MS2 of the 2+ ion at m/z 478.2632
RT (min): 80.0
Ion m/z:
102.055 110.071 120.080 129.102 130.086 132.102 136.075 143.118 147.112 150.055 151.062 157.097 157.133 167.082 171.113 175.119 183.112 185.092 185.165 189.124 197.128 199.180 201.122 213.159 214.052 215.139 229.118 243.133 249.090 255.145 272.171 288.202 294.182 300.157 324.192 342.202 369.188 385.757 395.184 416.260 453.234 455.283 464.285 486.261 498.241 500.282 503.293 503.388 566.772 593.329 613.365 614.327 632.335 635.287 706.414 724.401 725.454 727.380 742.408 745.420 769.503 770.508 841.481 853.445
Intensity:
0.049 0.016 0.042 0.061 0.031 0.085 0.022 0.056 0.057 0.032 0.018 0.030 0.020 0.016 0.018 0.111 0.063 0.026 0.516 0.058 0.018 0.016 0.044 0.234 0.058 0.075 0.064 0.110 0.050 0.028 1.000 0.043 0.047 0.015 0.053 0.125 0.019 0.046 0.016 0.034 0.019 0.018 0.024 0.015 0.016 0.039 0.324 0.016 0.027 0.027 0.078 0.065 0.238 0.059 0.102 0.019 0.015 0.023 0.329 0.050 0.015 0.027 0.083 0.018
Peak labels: y1 +R at 175.119 | y2 +I at 288.202 | y3 +Q at 416.260 | y4 +S at 503.293 | y5 +E at 632.335 | y6 +L at 745.420 | b3 +[Gln->pyro-Glu]-QVL at 324.192 | b4 +E at 453.234 | y5-H2O at 614.327 | a2 at 183.112 | imm E at 102.055
Suggested sequence: [Gln->pyro-Glu]-QVLESQIR
Probability: 0.99
Close rivals: none
Elemental formula: C41H70N12O14
Calculated monoisotopic mass: 954.5134 Da
Explained intensity: 21%
Probably mixed in: IVELLDPR, charge 2, m/z 477.78; its peaks: b2 at 213.159 | y2 at 272.171 | b3 at 342.202 | b4 at 455.283 | y4 at 500.282 | y5 at 613.365 | y6 at 742.408 | y7 at 841.481

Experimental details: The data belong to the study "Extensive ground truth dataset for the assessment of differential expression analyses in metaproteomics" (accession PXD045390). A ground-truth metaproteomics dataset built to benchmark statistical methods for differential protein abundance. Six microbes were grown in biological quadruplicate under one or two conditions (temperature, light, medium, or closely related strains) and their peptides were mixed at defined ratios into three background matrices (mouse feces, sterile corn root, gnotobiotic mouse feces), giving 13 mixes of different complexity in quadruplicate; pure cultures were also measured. Cleaved with trypsin. Mass spectrometer Orbitrap Exploris 480, fragmentation HCD.